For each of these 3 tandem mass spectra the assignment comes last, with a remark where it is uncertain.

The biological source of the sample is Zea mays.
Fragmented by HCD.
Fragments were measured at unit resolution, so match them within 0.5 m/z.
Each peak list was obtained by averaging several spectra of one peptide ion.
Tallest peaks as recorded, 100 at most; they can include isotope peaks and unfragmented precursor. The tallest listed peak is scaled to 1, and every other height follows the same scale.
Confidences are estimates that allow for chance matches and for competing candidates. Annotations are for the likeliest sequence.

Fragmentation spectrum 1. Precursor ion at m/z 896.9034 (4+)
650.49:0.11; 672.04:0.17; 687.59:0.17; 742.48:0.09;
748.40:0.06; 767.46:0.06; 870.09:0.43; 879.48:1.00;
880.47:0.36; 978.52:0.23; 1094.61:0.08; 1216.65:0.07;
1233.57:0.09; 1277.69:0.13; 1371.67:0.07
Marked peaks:
m/z 879.48: y_8
m/z 978.52: y_9
m/z 1277.69: y_12
m/z 1233.57: b_11
m/z 687.59: b_19 3+
m/z 870.09: b_24 3+
m/z 1216.65: b_11-NH3
m/z 880.47: y_8 M+1
Leading candidate: AFFDVHDQEGSHPGGVHLEM(ox)TGQNVTEC(cam)IGGSR [tentative, 60%]

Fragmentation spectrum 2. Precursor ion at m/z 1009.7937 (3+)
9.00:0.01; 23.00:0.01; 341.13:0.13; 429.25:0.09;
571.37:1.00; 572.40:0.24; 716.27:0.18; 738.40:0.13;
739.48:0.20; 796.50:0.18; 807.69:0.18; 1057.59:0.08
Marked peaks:
m/z 571.37: y_6
m/z 739.48: y_8
m/z 796.50: y_9
m/z 1057.59: y_12
m/z 807.69: y_18 2+
m/z 572.40: y_6 M+1
Leading candidate: ANIPHSFAGAS(ph)PPSPSPM(ox)AGSSSGPAPGQAAK [doubtful, 25%] or ANIPHSFAGASPPSPS(ph)PM(ox)AGSSSGPAPGQAAK [doubtful, 15%] or ANIPHSFAGASPPS(ph)PSPM(ox)AGSSSGPAPGQAAK [doubtful, 15%]
Too few site-determining ions to place the modification firmly.

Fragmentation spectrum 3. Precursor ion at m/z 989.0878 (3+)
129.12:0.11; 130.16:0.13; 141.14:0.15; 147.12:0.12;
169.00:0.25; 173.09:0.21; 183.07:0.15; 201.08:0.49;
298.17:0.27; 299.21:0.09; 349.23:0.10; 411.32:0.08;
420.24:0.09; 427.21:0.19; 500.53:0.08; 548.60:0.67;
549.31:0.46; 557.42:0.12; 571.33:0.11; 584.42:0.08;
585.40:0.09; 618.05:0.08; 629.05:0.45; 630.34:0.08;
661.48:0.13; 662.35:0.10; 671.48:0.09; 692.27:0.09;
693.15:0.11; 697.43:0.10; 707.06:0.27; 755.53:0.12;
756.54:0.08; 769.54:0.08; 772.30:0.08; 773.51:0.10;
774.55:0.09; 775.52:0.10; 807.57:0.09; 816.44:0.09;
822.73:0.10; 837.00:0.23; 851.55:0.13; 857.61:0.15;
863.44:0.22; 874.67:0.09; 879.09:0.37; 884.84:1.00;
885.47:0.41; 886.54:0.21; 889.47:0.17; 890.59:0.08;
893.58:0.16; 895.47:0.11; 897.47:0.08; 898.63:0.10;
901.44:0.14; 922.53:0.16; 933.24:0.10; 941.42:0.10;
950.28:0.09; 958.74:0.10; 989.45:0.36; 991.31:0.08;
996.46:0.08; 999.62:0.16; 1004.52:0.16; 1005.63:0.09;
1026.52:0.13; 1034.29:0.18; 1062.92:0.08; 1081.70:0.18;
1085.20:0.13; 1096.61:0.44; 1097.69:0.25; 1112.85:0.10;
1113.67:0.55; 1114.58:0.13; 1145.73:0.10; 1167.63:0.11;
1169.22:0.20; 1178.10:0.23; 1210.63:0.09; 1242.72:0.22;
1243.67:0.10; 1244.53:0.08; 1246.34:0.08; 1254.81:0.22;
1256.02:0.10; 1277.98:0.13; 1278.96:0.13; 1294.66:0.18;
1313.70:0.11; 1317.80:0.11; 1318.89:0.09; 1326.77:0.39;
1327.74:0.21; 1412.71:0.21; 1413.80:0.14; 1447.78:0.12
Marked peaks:
m/z 147.12: y_1
m/z 349.23: y_3
m/z 420.24: y_4
m/z 548.60: y_6
m/z 661.48: y_7
m/z 775.52: y_8
m/z 816.44: y_16 2+
m/z 991.31: y_19 2+
m/z 1034.29: y_20 2+
m/z 1085.20: y_21 2+
m/z 1113.67: y_22 2+
m/z 1178.10: y_23 2+
m/z 1242.72: y_24 2+
m/z 1277.98: y_25 2+
m/z 1326.77: y_26 2+
m/z 884.84: y_26 3+
m/z 201.08: b_2
m/z 411.32: b_4
m/z 129.12: y_1-H2O
m/z 183.07: b_2-H2O
m/z 173.09: a_2
Leading candidate: EALPAEEGTSDM(ox)STSEAESHN(deam)NIGAASDK [leaning, 80%] or EALPAEEGTSDM(ox)STSEAESHNN(deam)IGAASDK [doubtful, 15%]
Too few site-determining ions to place the modification firmly.